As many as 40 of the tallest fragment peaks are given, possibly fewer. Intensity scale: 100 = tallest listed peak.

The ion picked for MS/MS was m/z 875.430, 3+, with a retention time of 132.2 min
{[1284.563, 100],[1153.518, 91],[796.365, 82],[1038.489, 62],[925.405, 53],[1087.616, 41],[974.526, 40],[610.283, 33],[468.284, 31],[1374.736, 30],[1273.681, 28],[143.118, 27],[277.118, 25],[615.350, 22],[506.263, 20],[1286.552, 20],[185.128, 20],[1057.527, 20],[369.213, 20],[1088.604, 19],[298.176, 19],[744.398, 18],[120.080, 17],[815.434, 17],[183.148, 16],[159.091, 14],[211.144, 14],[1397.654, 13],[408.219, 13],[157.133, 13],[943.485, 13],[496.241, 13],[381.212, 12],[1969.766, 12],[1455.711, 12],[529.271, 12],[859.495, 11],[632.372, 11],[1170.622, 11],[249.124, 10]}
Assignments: 381.212 (y3), 496.241 (y4), 610.283 (y5), 796.365 (y6), 925.405 (y7), 1038.489 (y8), 1153.518 (y9), 1284.563 (y10), 1397.654 (y11), 468.284 (b5), 143.118 (a2), 183.148 (PL-CO internal), 211.144 (PL internal), 249.124 (FE-CO internal), 277.118 (FE internal), 298.176 (PLS internal), 369.213 (PLSA internal), 615.350 (PLSAVF internal), 120.080 (immonium F), 159.091 (immonium W)
Suggested sequence: AVPLSAVFEAQNLMDLEWNDFSK [0.90]
Modified residues: none; Chemical formula: C119H178N28O37S; Share of listed intensity explained: 64%; Bond coverage: 10 of 22; Measured neutral mass: 2623.268 Da

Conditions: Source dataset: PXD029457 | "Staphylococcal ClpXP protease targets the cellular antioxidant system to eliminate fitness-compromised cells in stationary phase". The biological material was derived from Staphylococcus aureus. Proteins were cut into peptides with trypsin. The mass spectrometer used for acquisition was Orbitrap Fusion Lumos.